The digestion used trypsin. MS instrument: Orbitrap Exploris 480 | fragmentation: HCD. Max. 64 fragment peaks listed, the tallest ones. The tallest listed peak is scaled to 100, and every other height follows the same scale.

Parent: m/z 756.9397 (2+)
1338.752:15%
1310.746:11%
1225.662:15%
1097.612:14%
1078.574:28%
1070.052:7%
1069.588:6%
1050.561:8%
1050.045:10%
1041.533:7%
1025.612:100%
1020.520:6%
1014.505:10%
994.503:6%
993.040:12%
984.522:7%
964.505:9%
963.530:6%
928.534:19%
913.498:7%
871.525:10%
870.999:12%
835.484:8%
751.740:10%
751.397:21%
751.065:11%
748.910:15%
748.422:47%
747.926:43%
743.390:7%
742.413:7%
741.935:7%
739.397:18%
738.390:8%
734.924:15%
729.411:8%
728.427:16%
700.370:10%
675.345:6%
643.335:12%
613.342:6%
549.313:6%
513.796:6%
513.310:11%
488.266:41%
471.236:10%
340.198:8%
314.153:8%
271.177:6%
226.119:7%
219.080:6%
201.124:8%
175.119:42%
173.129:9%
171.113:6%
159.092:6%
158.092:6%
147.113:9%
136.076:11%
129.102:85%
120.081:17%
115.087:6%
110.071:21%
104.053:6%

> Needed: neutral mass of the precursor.
It is 1511.865 Da, since (m/z − 1.00728) × 2 gives that value.

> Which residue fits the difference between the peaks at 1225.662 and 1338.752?
The gap amounts to 113.090; the matching residue is leucine or isoleucine (L/I) at residue mass 113.084.

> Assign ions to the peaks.
y10 (1025.612) | parent-17^2 (748.422) | parent-18^2 (747.926) | y1 (175.119) | b4 (488.266) | b12 (1225.662) | b13 (1338.752) | b11 (1097.612) | y10^2 (513.310) | b4-17 (471.236) | internal SL-28 (173.129) | b7-17 (738.390) | internal SL (201.124) | b3-18 (314.153) | b9 (913.498) | b10^2 (513.796) | b2 (219.080) | b11^2 (549.313) | internal GI (171.113) | y2-17 (271.177) | immonium M (104.053) | b12^2 (613.342) | y1-17 (158.092)

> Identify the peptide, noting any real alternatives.
* MSLRPGITGLAQIR (almost certain)

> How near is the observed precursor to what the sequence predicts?
m/z calculated: 756.9376. Resulting error: +2.8 ppm.

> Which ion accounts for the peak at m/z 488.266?
m/z 488.266 is assigned as b4, that is, the first 4 residues (MSLR), charge 1+.

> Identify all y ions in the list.
y1 and y10.